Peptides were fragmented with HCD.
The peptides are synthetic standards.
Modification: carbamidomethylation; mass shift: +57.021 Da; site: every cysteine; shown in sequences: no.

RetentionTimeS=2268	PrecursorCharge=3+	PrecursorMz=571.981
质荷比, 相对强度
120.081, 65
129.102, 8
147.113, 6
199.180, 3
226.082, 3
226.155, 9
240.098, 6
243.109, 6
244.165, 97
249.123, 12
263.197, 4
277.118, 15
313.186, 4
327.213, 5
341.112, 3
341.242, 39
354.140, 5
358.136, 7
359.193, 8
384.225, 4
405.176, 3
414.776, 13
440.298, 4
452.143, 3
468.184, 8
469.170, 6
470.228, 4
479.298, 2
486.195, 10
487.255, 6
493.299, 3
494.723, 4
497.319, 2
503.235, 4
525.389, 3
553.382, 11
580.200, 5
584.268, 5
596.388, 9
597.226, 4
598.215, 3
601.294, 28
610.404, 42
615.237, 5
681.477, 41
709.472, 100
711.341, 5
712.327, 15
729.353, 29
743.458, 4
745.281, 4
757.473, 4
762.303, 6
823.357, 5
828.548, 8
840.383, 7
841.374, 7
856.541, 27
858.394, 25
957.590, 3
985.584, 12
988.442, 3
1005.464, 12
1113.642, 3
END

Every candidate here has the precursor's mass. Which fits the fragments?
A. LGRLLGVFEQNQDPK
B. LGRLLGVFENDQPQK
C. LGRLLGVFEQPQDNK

LGRLLGVFEQNQDPK, candidate A. Matched b and y ion counts: 18 for A, 13 for B and 15 for C.

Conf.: 99%
Peak assignments: b7 at 709.472, y2 at 244.165, Imm-F at 120.081, b6 at 610.404, a7 at 681.477, y6 at 729.353, y5 at 601.294, b8 at 856.541, y7 at 858.394, internal-FE at 277.118, y6-NH3 at 712.327, y8 at 1005.464, b9 at 985.584, internal-FE-CO at 249.123, b5 at 553.382, internal-QNQD at 486.195, y2-H2O at 226.155, y1-H2O at 129.102, a8 at 828.548, y3 at 359.193, y7-H2O at 840.383, internal-NQD at 358.136, y7-NH3 at 841.374, y4 at 487.255, internal-QN at 243.109, y1 at 147.113, y5-NH3 at 584.268, b3 at 327.213, y6-H2O at 711.341, y8-NH3(2+) at 494.723, y4-NH3 at 470.228, y8(2+) at 503.235, b4 at 440.298, internal-FEQ at 405.176, a9 at 957.590, a5 at 525.389, y8-NH3 at 988.442, b10 at 1113.642, b9(2+) at 493.299